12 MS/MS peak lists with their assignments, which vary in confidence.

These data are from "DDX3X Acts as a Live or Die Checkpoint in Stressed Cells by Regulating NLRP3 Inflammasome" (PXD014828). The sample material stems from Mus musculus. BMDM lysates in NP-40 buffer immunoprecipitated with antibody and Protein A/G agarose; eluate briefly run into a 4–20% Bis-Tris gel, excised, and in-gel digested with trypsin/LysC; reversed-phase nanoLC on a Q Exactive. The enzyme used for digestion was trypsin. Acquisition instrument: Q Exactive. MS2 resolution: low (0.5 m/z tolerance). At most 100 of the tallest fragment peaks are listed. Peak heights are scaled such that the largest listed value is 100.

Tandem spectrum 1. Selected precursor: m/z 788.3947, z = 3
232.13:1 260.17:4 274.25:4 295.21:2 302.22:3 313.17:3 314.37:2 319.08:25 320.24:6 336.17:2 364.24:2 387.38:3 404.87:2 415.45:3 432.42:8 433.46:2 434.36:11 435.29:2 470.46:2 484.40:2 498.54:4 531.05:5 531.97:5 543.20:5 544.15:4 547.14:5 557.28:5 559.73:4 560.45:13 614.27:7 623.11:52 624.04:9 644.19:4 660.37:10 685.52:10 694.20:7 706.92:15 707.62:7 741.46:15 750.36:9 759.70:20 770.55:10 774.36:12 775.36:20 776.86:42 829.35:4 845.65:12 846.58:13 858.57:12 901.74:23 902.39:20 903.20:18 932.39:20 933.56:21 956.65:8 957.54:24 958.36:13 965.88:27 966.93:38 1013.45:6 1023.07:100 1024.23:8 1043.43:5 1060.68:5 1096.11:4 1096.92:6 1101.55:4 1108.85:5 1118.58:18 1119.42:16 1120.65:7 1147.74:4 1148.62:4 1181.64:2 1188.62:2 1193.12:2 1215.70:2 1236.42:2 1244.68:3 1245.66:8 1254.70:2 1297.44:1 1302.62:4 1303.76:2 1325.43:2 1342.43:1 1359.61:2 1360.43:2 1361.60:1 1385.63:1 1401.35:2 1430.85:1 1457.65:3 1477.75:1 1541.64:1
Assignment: none found

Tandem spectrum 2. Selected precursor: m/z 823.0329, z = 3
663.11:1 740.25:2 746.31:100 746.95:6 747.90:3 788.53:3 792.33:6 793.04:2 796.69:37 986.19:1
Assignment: unidentified

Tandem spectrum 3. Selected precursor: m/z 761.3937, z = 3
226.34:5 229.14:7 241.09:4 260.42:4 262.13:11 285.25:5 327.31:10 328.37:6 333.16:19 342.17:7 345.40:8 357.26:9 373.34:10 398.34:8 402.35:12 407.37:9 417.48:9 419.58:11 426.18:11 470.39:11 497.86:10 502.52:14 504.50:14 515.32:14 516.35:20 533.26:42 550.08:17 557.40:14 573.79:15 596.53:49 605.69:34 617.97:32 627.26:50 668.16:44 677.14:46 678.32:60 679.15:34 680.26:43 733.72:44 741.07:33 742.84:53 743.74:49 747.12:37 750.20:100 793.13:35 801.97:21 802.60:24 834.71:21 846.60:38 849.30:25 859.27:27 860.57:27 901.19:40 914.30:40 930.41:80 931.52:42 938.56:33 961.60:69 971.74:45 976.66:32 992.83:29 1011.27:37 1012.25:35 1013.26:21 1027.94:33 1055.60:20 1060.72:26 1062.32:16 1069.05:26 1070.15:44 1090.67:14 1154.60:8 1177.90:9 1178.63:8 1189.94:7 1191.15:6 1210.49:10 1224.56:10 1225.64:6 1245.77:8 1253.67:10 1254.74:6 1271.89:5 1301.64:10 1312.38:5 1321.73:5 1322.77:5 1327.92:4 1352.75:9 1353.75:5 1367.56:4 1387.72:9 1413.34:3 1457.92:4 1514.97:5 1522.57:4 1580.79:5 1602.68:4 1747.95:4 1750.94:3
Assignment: DILNQ[+0.9840]ITKPNDVYSFSLASR, 0.65; else DILN[+0.9840]QITKPNDVYSFSLASR, 0.25; else DILNQITKPN[+0.9840]DVYSFSLASR, 0.10
Peak annotations, taking the likeliest candidate: {"b2": 229.14, "y2": 262.13, "y3": 333.16, "b3": 342.17, "y9²⁺ or y5-H2O": 515.32, "y5-NH3": 516.35, "y5": 533.26, "b11²⁺": 627.26, "b12²⁺": 677.14, "y12²⁺": 678.32, "y6": 680.26, "y13²⁺": 742.84, "y14²⁺": 793.13, "b14²⁺": 801.97, "y15²⁺": 849.30, "y16²⁺": 914.30, "y8": 930.41, "y8 13C": 931.52, "b18²⁺": 1011.27, "y18²⁺": 1027.94, "b11": 1253.67, "b11 13C": 1254.74, "b12": 1352.75, "b12 13C": 1353.75, "b14": 1602.68}

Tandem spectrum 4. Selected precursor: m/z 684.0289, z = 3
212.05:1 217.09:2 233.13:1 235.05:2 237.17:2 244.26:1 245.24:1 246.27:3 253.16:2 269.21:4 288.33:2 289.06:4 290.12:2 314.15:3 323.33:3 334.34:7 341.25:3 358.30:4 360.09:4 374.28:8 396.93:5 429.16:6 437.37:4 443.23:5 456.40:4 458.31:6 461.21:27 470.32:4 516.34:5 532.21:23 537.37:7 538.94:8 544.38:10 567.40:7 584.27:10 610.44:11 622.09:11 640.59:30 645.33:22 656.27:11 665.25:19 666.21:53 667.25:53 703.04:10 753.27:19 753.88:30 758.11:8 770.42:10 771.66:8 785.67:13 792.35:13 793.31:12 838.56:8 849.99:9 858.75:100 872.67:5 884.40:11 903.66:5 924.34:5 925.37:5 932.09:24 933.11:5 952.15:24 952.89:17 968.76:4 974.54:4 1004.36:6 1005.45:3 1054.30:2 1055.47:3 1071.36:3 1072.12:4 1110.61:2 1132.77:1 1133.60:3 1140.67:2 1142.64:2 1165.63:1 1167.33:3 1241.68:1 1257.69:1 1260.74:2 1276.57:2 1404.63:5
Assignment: SVFPLPEPQDFFLASQVK as its M+1 isotope, 0.99
Modifications: none | Share of listed intensity explained: 45% | Bonds covered: 12 of 17
Peak annotations: {"y2": 246.27, "y6²⁺": 323.33, "y3": 374.28, "y4-H2O": 443.23, "y4": 461.21, "y8²⁺": 470.32, "y5": 532.21, "b5": 544.38, "y11²⁺": 640.59, "y6": 645.33, "b12²⁺": 703.04, "y13²⁺": 753.88, "b7": 770.42, "y7": 792.35, "b15²⁺": 838.56, "y15²⁺": 858.75, "y16²⁺": 932.09, "b17²⁺": 952.15, "b10": 1110.61, "b12": 1404.63}

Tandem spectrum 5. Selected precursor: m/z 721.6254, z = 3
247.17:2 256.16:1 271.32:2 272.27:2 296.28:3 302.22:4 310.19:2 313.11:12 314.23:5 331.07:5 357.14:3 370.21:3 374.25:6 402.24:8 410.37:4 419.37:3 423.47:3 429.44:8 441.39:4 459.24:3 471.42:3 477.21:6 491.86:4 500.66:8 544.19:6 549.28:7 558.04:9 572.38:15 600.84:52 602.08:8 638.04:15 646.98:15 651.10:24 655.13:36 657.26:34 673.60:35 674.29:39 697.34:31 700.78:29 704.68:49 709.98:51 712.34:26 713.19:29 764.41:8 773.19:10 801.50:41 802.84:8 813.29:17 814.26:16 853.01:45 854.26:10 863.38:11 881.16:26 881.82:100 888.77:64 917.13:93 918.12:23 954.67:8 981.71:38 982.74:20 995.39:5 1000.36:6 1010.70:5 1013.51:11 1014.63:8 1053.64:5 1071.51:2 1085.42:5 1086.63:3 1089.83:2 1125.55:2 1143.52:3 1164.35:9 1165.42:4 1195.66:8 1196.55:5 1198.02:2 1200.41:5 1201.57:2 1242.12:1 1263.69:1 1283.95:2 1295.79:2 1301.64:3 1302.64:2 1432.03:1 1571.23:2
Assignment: GSWAC[+57.0215]C[+57.0215]QLPH[+57.0215]AVC[+57.0215]C[+57.0215]EDR, 0.65
Peak annotations: {"y2-H2O": 272.27, "b3-H2O": 313.11, "b3": 331.07, "y5²⁺": 370.21, "b4": 402.24, "y3": 419.37, "b5-H2O": 544.19, "y9²⁺": 600.84, "y10²⁺": 657.26, "y15³⁺": 673.60, "y11-H2O²⁺": 712.34, "b12²⁺": 713.19, "y12²⁺": 801.50, "y13²⁺": 881.82, "y14²⁺": 917.13, "y16²⁺": 1053.64, "y8-H2O": 1085.42, "y9": 1200.41, "y9 13C": 1201.57}

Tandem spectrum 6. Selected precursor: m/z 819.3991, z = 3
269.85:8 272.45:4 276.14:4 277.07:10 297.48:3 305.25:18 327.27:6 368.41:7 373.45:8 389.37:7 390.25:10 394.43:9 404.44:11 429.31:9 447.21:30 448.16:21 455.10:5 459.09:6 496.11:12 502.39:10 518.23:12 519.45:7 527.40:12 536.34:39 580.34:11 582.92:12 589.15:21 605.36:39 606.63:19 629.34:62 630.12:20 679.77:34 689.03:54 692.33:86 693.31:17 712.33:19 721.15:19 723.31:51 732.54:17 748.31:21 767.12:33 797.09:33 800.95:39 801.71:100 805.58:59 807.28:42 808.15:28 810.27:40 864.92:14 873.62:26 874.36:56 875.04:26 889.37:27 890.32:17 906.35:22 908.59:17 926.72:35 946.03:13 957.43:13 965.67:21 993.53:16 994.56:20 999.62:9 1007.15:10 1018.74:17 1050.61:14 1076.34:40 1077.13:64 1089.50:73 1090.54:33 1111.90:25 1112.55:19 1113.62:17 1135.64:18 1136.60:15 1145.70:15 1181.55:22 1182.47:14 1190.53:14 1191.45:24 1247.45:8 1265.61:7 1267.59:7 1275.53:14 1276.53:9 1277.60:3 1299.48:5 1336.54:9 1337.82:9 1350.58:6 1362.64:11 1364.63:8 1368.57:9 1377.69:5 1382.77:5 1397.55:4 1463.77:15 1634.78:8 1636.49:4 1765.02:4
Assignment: M[+15.9949]S[-18.0106]GDLSSNVTVSVTSSTISSNVASK, 0.40; else M[+15.9949]SGD[-18.0106]LSSNVTVSVTSSTISSNVASK, 0.15; else M[+15.9949]SGDLSSNVT[-18.0106]VSVTSSTISSNVASK, 0.10; else M[+15.9949]SGDLS[-18.0106]SNVTVSVTSSTISSNVASK, 0.10
Peak annotations, taking the likeliest candidate: {"y3": 305.25, "y5": 518.23, "b6": 589.15, "y6": 605.36, "b13-H2O²⁺": 629.34, "b14-H2O²⁺": 679.77, "b14²⁺": 689.03, "y7": 692.33, "y7 13C": 693.31, "b15-H2O²⁺": 723.31, "b15²⁺": 732.54, "b16-H2O²⁺": 767.12, "y8": 805.58, "b9": 889.37, "b9 13C": 890.32, "y9": 906.35, "b19²⁺": 926.72, "y10": 993.53, "b22²⁺": 1076.34, "b11": 1089.50, "b11 13C": 1090.54, "y12": 1181.55, "y12 13C": 1182.47, "b13": 1275.53, "b13 13C": 1276.53, "b15": 1463.77, "b18": 1765.02}

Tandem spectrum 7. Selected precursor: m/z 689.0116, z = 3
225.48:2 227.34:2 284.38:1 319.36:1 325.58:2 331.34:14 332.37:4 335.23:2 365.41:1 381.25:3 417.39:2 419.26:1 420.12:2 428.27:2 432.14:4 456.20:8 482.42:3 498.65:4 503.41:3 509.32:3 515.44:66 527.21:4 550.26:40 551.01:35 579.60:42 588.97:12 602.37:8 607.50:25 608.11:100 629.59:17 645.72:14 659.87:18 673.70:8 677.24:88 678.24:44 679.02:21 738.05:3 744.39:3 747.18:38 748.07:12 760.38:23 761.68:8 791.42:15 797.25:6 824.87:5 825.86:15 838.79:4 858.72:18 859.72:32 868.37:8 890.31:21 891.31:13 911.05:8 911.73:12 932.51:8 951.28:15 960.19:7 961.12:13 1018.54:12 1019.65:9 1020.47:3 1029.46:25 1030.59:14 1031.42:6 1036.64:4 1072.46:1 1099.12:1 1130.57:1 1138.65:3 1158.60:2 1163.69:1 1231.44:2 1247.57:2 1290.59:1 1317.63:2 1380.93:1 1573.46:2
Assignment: EDGN[+0.9840]GVHVVKPGDTVNDIAK, 0.98
Modifications: deamidation on N4 | Share of listed intensity explained: 52% | Bonds covered: 9 of 19
Peak annotations: {"y3": 331.34, "b4": 417.39, "b5-H2O": 456.20, "y14³⁺": 498.65, "y10²⁺": 515.44, "y16³⁺": 550.26, "y11²⁺": 579.60, "y17³⁺": 588.97, "y18³⁺": 608.11, "y14-H2O²⁺": 738.05, "b15-H2O²⁺": 744.39, "y14²⁺": 747.18, "y7": 760.38, "b8-H2O": 791.42, "y16²⁺": 824.87, "b17²⁺": 868.37, "b9-H2O": 890.31, "b9-H2O 13C": 891.31, "y18²⁺": 911.05, "y9": 932.51, "b19-H2O²⁺": 951.28, "b10-H2O": 1018.54, "b10-H2O 13C": 1019.65, "y10": 1029.46, "y10 13C": 1030.59, "b10": 1036.64}

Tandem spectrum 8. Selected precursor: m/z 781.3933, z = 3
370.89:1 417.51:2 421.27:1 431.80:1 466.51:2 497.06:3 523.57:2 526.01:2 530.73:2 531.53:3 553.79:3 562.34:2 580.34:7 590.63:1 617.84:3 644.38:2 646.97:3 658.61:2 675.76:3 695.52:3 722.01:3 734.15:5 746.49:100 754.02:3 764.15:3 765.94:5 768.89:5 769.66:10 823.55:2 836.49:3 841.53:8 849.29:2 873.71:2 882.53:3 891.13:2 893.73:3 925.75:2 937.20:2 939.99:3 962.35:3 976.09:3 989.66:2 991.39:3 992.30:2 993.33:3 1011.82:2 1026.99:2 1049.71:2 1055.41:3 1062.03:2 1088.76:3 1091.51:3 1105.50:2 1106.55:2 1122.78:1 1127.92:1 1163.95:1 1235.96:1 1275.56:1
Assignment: not identified

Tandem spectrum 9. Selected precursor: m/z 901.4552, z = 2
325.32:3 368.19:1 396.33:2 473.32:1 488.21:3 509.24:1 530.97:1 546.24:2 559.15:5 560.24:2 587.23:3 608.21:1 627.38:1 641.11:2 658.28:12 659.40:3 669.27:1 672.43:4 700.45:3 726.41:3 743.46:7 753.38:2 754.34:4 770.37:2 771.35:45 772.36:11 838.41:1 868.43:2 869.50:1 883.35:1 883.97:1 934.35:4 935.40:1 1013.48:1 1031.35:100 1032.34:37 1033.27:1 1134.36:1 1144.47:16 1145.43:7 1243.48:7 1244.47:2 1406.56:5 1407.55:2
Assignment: APQVYVLPPPAEEM[+31.9898]TK, 0.40
Peak annotations: {"b4": 396.33, "b5": 559.15, "b5 13C": 560.24, "b6-NH3": 641.11, "b6": 658.28, "b6 13C": 659.40, "a7": 743.46, "b7-H2O": 753.38, "b7-NH3": 754.34, "b7": 771.35, "b7 13C": 772.36, "b8": 868.43, "b8 13C": 869.50, "y8": 934.35, "y8 13C": 935.40, "y9": 1031.35, "y9 13C": 1032.34, "y10": 1144.47, "y10 13C": 1145.43, "y11": 1243.48, "y11 13C": 1244.47, "y12": 1406.56, "y12 13C": 1407.55}

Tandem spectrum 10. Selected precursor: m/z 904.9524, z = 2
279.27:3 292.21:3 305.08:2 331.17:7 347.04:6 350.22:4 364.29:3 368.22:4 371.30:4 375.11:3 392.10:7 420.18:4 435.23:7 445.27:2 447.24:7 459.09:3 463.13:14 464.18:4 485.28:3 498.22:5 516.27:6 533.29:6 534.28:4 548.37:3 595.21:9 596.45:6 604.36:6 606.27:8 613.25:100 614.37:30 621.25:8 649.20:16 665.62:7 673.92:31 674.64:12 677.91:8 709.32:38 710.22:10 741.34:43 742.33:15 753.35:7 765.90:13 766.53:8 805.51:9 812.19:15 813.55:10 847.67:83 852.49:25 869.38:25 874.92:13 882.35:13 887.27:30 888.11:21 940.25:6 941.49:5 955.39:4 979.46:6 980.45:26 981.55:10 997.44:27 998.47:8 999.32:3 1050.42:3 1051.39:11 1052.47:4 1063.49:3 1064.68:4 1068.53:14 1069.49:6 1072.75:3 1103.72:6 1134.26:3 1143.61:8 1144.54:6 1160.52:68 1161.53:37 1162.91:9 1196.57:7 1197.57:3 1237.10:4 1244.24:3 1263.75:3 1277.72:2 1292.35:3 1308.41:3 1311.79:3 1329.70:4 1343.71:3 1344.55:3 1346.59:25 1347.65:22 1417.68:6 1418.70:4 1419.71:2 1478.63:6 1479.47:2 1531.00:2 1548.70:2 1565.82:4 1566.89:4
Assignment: N[+0.9840]YLAWYQQKPGQSPK, 0.98
Modifications: deamidation on N1 | Share of listed intensity explained: 69% | Bonds covered: 12 of 14
Peak annotations: {"y3": 331.17, "b3-NH3": 375.11, "b3": 392.10, "b4-H2O": 445.27, "y4": 459.09, "b4": 463.13, "b4 13C": 464.18, "y5-H2O": 498.22, "y5": 516.27, "y6-H2O": 595.21, "y6": 613.25, "y6 13C": 614.37, "a5": 621.25, "b5": 649.20, "y11²⁺": 673.92, "y12²⁺": 709.32, "y7": 741.34, "y7 13C": 742.33, "y13²⁺": 765.90, "b6": 812.19, "y14²⁺": 847.67, "y8": 869.38, "b7": 940.25, "y9-H2O": 979.46, "y9-NH3": 980.45, "y9-NH3 13C": 981.55, "y9": 997.44, "y9 13C": 998.47, "b8-H2O": 1050.42, "b8-NH3": 1051.39, "b8-NH3 13C": 1052.47, "b8": 1068.53, "b8 13C": 1069.49, "y10": 1160.52, "y10 13C": 1161.53, "b9": 1196.57, "b9 13C": 1197.57, "y11": 1346.59, "y11 13C": 1347.65, "y12": 1417.68, "y12 13C": 1418.70, "b12": 1478.63, "b12 13C": 1479.47, "b13-NH3": 1548.70}

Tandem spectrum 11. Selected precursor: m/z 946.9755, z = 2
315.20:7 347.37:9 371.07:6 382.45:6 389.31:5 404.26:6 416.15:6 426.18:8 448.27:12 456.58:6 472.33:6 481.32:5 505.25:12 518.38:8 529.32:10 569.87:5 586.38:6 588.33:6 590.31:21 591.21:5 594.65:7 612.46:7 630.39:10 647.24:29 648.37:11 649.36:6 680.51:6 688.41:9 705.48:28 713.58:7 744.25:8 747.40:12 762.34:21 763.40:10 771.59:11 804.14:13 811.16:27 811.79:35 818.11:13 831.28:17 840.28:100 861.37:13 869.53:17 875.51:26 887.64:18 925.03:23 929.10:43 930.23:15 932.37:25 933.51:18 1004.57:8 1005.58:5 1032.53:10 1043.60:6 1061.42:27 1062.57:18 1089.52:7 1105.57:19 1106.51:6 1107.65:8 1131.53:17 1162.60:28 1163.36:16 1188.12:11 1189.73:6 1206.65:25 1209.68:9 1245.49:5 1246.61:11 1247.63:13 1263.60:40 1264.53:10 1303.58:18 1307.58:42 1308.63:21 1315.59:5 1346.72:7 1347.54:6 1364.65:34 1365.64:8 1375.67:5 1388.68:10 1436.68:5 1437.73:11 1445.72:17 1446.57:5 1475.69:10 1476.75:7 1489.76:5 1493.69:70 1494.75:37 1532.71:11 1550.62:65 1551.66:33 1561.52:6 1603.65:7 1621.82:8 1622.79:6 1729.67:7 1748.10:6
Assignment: TLKGETTTEAVDAATAE[+57.0215]K, 0.40; else TLKGETTTEAVD[+57.0215]AATAEK, 0.25
Peak annotations, taking the likeliest candidate: {"y3": 404.26, "y4": 505.25, "b5": 529.32, "b6-H2O": 612.46, "b6": 630.39, "y6": 647.24, "y6 13C": 648.37, "y7-H2O": 744.25, "y14²⁺": 747.40, "y7": 762.34, "y7 13C": 763.40, "y16²⁺": 840.28, "y8": 861.37, "y9": 932.37, "y9 13C": 933.51, "a10": 1004.57, "b10": 1032.53, "y10-H2O": 1043.60, "y10": 1061.42, "y10 13C": 1062.57, "b11": 1131.53, "y11": 1162.60, "y12-H2O": 1245.49, "b12": 1246.61, "y12": 1263.60, "y12 13C": 1264.53, "y13-H2O": 1346.72, "y13": 1364.65, "y13 13C": 1365.64, "b14": 1388.68, "y14-H2O": 1475.69, "b15": 1489.76, "y14": 1493.69, "y14 13C": 1494.75, "y15-H2O or a16": 1532.71, "y15": 1550.62, "y15 13C": 1551.66, "b17-NH3": 1729.67}

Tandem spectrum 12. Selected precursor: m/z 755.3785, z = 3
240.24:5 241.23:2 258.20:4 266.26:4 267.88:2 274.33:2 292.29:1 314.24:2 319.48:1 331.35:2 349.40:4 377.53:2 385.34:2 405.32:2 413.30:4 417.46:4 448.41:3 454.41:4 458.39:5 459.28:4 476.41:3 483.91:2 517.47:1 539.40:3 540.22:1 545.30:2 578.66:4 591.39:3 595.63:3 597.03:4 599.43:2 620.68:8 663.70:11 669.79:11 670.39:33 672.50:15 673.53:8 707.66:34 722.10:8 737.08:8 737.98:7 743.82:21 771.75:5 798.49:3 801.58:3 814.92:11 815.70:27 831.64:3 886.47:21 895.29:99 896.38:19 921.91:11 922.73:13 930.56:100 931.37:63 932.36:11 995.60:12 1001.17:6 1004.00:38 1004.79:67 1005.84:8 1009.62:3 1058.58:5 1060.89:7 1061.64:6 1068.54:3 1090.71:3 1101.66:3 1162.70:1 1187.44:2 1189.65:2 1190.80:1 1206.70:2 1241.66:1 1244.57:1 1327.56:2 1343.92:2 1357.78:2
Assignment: GSLFAC[+57.0215]SVVHEGLH[+57.0215]NHLTTK, 0.55; else GSLFAC[+57.0215]SVVHEGLHNH[+57.0215]LTTK, 0.15
Peak annotations, taking the likeliest candidate: {"b3": 258.20, "y3": 349.40, "b4": 405.32, "y7²⁺": 454.41, "b5": 476.41, "y9²⁺": 539.40, "y5": 599.43, "y17³⁺": 669.79, "b13-H2O²⁺": 670.39, "y11²⁺": 672.50, "y18³⁺": 707.66, "y12²⁺": 722.10, "y14²⁺": 814.92, "y15²⁺": 895.29, "y16-NH3²⁺ or y16-H2O²⁺": 921.91, "y16²⁺": 930.56, "y17²⁺": 1004.00, "b10": 1058.58, "b11": 1187.44, "y10": 1206.70, "b12": 1244.57, "b13": 1357.78}